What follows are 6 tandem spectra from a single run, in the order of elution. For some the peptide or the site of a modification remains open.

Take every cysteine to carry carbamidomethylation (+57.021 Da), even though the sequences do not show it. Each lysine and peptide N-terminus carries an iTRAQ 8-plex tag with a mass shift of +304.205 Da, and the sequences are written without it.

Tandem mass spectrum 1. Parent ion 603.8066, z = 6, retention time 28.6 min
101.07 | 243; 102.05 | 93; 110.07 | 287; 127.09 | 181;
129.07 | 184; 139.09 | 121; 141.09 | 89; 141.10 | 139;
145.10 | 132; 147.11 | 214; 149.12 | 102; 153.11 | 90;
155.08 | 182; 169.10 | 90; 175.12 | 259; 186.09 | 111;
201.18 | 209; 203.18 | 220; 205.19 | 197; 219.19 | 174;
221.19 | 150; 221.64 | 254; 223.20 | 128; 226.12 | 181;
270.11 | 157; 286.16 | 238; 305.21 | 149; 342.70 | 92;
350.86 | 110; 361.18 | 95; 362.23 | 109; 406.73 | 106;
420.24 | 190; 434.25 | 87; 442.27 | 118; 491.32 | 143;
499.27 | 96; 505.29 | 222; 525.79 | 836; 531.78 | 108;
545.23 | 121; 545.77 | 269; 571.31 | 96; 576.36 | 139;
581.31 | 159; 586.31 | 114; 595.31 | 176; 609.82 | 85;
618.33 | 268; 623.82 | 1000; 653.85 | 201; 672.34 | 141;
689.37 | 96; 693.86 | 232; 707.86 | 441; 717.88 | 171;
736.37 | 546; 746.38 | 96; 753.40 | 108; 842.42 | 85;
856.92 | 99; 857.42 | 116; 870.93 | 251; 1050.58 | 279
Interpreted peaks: nothing assigned
Best candidate: no reliable match

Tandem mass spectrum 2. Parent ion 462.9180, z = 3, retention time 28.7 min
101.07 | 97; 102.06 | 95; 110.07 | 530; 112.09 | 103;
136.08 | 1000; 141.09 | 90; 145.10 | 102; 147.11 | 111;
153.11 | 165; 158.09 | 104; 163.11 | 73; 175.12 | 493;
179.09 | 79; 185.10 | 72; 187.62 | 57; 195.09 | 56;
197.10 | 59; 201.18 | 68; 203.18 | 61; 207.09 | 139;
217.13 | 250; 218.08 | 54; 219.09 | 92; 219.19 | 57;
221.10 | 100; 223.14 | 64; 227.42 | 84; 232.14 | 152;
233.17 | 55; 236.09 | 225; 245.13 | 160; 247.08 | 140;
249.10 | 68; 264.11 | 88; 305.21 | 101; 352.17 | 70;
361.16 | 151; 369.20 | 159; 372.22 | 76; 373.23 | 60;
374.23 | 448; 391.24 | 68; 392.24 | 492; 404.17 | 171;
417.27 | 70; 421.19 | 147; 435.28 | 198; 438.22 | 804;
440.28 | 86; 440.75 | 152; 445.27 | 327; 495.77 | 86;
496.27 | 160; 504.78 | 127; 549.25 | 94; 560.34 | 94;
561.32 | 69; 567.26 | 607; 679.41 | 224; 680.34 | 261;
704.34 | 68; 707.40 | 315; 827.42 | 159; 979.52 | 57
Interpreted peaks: nothing assigned
Best candidate: no peptide assigned

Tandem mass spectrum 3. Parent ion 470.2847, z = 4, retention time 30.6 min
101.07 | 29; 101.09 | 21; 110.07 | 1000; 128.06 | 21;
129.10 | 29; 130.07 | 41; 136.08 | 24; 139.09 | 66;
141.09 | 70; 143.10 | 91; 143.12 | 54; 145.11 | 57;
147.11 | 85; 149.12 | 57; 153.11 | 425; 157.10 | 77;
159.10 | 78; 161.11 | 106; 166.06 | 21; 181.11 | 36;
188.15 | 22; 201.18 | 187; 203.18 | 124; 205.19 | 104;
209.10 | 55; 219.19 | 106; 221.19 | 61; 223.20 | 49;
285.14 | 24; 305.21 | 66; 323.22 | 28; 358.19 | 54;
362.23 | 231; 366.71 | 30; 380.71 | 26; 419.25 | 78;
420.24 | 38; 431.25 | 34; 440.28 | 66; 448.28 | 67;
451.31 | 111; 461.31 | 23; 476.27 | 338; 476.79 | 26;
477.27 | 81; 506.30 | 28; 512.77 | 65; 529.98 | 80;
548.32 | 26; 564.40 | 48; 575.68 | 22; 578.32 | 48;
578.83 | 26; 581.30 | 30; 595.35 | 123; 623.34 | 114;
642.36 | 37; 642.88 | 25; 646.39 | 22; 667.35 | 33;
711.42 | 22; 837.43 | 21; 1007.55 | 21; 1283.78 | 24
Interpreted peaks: nothing assigned
Best candidate: no reliable match

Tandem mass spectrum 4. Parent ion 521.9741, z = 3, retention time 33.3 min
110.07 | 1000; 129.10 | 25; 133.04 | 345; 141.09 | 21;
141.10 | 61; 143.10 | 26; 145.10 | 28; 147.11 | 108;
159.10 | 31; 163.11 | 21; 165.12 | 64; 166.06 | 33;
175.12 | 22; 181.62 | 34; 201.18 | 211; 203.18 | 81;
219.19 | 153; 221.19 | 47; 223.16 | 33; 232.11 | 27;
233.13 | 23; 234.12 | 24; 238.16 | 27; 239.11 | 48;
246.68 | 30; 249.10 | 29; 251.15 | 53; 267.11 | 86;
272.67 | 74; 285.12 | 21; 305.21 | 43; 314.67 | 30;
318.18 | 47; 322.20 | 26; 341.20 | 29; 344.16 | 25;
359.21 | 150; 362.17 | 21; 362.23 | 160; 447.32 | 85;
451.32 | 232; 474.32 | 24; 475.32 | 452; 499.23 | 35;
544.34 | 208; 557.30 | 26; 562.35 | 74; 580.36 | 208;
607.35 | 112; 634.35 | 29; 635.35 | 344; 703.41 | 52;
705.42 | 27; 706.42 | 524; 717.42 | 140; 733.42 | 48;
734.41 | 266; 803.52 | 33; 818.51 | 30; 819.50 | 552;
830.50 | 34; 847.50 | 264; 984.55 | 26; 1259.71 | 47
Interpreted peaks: 110.07 -> imm. H; 359.21 -> y(3)^2; 451.32 -> y(1); 557.30 -> b(7)^2; 562.35 -> y(2)-H2O; 580.36 -> y(2); 717.42 -> y(3); 734.41 -> b(4); 830.50 -> y(4); 847.50 -> b(5); 984.55 -> b(6)
Best candidate: DTGRLHEK
Estimated probability: 0.30
Next best: none close

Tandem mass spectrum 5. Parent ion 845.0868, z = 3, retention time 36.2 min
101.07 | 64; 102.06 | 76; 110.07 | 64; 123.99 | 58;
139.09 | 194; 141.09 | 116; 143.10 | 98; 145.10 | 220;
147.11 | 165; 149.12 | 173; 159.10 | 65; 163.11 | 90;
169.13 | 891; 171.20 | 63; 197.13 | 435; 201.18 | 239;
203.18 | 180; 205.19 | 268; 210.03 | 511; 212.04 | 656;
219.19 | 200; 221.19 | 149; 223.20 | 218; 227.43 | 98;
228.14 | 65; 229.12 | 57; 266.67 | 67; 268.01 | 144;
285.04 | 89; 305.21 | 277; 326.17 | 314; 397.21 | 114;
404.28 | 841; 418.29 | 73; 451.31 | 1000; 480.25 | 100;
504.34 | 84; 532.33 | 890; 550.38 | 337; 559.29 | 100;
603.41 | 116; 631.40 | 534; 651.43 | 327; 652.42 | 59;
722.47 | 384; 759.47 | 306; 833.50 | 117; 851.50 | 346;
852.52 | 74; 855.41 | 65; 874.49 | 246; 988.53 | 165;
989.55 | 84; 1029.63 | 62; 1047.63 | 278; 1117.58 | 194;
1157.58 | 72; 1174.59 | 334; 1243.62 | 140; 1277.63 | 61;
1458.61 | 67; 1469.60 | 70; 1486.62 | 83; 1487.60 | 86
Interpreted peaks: nothing assigned
Best candidate: not identified

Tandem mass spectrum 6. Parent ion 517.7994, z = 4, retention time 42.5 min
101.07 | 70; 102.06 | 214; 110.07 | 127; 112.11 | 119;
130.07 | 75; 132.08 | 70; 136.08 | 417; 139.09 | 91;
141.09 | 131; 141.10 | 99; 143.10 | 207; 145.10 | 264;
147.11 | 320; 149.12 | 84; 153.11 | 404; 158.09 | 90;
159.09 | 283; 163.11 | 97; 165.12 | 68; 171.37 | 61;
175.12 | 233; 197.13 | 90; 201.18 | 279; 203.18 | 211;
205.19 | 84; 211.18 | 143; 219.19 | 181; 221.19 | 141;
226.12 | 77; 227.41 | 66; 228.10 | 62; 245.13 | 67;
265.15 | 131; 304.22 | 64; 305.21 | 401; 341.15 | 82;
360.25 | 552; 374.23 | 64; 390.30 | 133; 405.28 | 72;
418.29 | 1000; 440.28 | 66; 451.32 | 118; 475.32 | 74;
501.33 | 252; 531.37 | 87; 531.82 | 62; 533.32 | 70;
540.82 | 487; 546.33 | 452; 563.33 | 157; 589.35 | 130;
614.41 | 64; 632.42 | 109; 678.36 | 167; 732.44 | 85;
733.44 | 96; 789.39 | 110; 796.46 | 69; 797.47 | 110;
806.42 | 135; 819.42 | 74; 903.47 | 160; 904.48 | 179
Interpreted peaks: 101.07 -> imm. Q; 158.09 -> y(1)-NH3; 175.12 -> y(1); 341.15 -> int PQD; 390.30 -> a(1); 418.29 -> b(1); 531.37 -> b(2); 563.33 -> y(4); 678.36 -> y(5); 733.44 -> b(4); 789.39 -> y(6)-NH3; 806.42 -> y(6); 903.47 -> y(7)
Best candidate: LLSDKPQDFQIR
Estimated probability: 0.90
Next best: none close

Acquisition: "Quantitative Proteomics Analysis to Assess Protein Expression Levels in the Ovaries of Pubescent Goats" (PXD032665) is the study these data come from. This one is from Capra hircus. The study compares ovarian protein abundance between prepubertal and pubertal goats of an indigenous breed to find proteins linked to puberty onset. Left ovaries from three prepubertal and three pubertal goats were labelled with iTRAQ, pooled and analysed together by LC-MS/MS. Experimental condition: strain: Anhui white goat; material: ovary; itraq mix: prepubertal and pubertal ovaries. Proteolytic enzyme: trypsin. Which instrument? Q Exactive HF.